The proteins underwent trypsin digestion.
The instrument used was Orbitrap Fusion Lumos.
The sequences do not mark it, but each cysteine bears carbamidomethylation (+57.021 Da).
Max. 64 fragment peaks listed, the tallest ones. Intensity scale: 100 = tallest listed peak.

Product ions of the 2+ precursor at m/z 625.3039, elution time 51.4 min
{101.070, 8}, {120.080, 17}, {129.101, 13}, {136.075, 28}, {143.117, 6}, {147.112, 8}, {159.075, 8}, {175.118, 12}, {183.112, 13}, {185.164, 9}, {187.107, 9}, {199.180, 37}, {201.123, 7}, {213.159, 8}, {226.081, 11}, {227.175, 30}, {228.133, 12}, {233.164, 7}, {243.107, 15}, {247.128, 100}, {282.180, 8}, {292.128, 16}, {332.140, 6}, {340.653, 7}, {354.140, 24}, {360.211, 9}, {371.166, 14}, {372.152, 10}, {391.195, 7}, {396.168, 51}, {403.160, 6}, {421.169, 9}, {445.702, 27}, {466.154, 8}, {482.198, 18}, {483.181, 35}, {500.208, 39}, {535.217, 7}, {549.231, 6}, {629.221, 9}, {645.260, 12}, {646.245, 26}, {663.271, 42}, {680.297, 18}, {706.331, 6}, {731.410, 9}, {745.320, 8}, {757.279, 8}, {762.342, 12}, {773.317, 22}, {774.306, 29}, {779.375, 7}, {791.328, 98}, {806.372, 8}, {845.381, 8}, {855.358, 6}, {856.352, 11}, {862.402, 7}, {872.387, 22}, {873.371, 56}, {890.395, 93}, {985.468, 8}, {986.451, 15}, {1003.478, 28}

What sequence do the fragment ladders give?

A precursor at m/z 625.3039 with charge 2+ means a neutral mass of 1248.593 Da.

We read the b series from the N-terminus, starting from a proton (1.007):
b2 243.107: +242.100 = a gap, perhaps N + Q
b3 371.166: +128.059 = Q
b4 500.208: +129.042 = E
b5 663.271: +163.063 = Y
b6 791.328: +128.057 = Q
b7 890.395: +99.067 = V
b8 1003.478: +113.083 = L/I
Whole peptide (MH+, less water) minus the last b ion: 228.11 = a gap, perhaps D + L/I, or E + V, or M + P

These singly charged ions give only part of the sequence: [gap 242.100]QEYQVL[gap 228.11]. Read L as L or I.

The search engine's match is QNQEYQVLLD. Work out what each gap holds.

The gap of 242.100 is QN, calculated 242.102.
The gap of 228.11 is LD, calculated 228.111.
Whole peptide: calculated 1248.599 Da, measured 1248.593.

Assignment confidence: almost certain, 99%
Peak identities:
101.070  a1
136.075  imm. Y
185.164  int(VL-CO)
199.180  int(LL-CO)
213.159  int(VL)
226.081  b2-NH3
227.175  int(LL)
228.133  int(QV)
243.107  b2
247.128  y2
292.128  int(YQ)
354.140  b3-NH3
360.211  y3
371.166  b3
372.152  int(NQE)
391.195  int(YQV)
403.160  int(QEY-H2O)
421.169  int(QEY)
482.198  b4-H2O
483.181  b4-NH3
500.208  b4
549.231  int(QEYQ)
645.260  b5-H2O
646.245  b5-NH3
663.271  b5
773.317  b6-H2O
774.306  b6-NH3
791.328  b6
862.402  a7
872.387  b7-H2O
873.371  b7-NH3
890.395  b7
985.468  b8-H2O
986.451  b8-NH3
1003.478  b8